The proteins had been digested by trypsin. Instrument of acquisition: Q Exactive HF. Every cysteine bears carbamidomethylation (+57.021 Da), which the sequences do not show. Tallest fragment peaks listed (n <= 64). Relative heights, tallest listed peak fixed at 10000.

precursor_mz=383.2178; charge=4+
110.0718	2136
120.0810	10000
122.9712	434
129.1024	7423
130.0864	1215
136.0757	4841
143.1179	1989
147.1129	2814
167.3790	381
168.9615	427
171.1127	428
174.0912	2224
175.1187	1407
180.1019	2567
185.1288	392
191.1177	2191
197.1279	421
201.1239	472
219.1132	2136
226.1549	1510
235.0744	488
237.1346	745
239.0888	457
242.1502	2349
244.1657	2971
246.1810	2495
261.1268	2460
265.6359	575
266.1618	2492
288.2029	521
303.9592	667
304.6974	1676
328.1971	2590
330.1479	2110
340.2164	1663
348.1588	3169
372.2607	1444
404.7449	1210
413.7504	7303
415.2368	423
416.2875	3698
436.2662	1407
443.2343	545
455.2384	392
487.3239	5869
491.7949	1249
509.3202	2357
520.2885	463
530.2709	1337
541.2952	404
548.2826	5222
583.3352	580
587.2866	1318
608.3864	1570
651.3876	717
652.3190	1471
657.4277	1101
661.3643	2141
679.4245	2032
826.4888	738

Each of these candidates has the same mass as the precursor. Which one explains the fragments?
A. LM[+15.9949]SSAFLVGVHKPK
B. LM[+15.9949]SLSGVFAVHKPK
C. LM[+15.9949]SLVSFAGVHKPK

Answer B: LM[+15.9949]SLSGVFAVHKPK.

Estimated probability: 99%
Identified fragments:
m/z 110.0718: Imm-H
m/z 120.0810: Imm-F
m/z 129.1024: y1-H2O
m/z 130.0864: y1-NH3
m/z 143.1179: int AV-CO
m/z 147.1129: y1
m/z 171.1127: int AV
m/z 191.1177: int FA-CO
m/z 197.1279: b2-CH4SO
m/z 201.1239: int SL
m/z 219.1132: int FA
m/z 226.1549: y2-H2O
m/z 235.0744: int M[+15.9949]S
m/z 237.1346: int VH
m/z 244.1657: y2
m/z 261.1268: b2
m/z 266.1618: int HK
m/z 304.6974: y5++
m/z 328.1971: y9+++
m/z 330.1479: b3-H2O
m/z 340.2164: y6++
m/z 348.1588: b3
m/z 372.2607: y3
m/z 413.7504: y7++
m/z 436.2662: int AVHK
m/z 443.2343: b4-H2O
m/z 455.2384: int FAVH
m/z 491.7949: y9++
m/z 509.3202: y4
m/z 541.2952: b6-CH4SO
m/z 583.3352: y11-NH3++
m/z 587.2866: b6-H2O
m/z 608.3864: y5
m/z 679.4245: y6
m/z 826.4888: y7